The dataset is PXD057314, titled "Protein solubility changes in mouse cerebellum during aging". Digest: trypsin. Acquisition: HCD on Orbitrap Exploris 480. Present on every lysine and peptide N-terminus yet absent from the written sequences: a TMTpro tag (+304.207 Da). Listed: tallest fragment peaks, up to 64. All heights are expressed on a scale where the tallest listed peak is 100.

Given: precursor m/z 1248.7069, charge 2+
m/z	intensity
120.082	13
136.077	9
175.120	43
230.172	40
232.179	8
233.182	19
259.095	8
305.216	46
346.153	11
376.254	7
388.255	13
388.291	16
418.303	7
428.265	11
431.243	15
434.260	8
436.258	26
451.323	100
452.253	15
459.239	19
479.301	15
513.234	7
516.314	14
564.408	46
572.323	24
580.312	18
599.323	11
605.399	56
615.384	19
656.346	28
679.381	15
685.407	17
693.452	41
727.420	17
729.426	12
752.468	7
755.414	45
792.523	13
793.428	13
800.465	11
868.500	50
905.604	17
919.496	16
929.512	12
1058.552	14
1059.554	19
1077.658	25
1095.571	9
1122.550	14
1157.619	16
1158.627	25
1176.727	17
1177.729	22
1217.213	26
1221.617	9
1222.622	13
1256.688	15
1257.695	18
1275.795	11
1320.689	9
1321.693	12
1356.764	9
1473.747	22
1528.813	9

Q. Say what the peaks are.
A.
451.323: y1
564.408: y2
693.452: y3
792.523: y4
905.604: y5
1077.658: y7
1176.727: y8
1275.795: y9
452.253: b1
580.312: b2
679.381: b3
793.428: b4
1122.550: b7
1221.617: b8
1320.689: b9
516.314: b2-CH4SO
615.384: b3-CH4SO
729.426: b4-CH4SO
800.465: b5-CH4SO
929.512: b6-CH4SO
1058.552: b7-CH4SO
1157.619: b8-CH4SO
1256.688: b9-CH4SO
305.216: whole tag
1059.554: b7-CH4SO 13C
1177.729: y8 13C
1222.622: b8 13C
1257.695: b9-CH4SO 13C
1321.693: b9 13C

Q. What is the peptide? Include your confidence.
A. M(ox)QVNAEEVVVGDLVEIK
Chance of being right: 0.99

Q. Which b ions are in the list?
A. b1, b2, b3, b4, b7, b8 and b9.

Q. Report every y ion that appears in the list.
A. y1, y2, y3, y4, y5, y7, y8 and y9.

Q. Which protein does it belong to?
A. Sodium/potassium-transporting ATPase subunit alpha-3 (Atp1a3, Q6PIC6), residues 168 to 184.

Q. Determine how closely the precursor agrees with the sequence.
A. theoretical_mz=1248.6974; error=+7.6 ppm.